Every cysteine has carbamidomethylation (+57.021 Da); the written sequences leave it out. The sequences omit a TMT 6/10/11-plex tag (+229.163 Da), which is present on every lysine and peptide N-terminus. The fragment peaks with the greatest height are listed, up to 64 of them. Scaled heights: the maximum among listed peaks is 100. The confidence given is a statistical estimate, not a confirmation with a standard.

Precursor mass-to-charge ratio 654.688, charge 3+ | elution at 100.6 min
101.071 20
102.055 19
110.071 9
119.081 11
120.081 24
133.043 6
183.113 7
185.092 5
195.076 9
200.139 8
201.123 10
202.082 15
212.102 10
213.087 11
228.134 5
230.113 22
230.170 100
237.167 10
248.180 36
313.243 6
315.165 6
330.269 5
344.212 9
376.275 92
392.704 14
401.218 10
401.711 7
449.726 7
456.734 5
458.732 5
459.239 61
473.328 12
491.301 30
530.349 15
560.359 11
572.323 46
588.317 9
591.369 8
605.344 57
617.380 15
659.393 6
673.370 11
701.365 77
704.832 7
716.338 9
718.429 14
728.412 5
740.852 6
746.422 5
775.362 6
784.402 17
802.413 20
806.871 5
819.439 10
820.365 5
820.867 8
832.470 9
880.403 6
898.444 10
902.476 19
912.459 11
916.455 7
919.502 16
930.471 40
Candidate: NDLETQISNLNDK (firm)
Calculated mass: 1961.0471 Da | Explained intensity: 69% | Cleavages seen: 12 of 12 | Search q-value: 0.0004 | Taxon: Mus musculus | Residues whose order the peaks leave open: none
Assigned peaks: 230.170 whole tag, 376.275 y1, 701.365 b4, 459.239 b2, 605.344 y3, 572.323 b3, 930.471 b6, 491.301 y2, 230.113 int. TQ, 802.413 b5, 101.071 Imm-Q, 902.476 y6-NH3, 102.055 Imm-E, 784.402 b5-H2O, 919.502 y6, 202.082 int. SN, 718.429 y4, 912.459 b6-H2O, 673.370 a4, 212.102 int. TQ-H2O, 201.123 int. IS, 588.317 y3-NH3, 832.470 y5, 344.212 b1, 200.139 int. NL-CO, 183.113 int. IS-H2O, 315.165 int. ISN, 228.134 int. NL

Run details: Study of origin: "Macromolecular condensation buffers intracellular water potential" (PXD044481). Species: Mus musculus. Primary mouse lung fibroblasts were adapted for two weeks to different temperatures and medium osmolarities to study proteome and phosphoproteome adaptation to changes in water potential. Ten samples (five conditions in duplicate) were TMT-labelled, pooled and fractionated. Sample conditions: material: primary lung fibroblasts; tmt channels: control, hypoosmotic, hyperosmotic, low temperature, high temperature (duplicates) mixed in one run. Proteolytic enzyme: trypsin. Mass spectrometer Q Exactive, fragmentation HCD.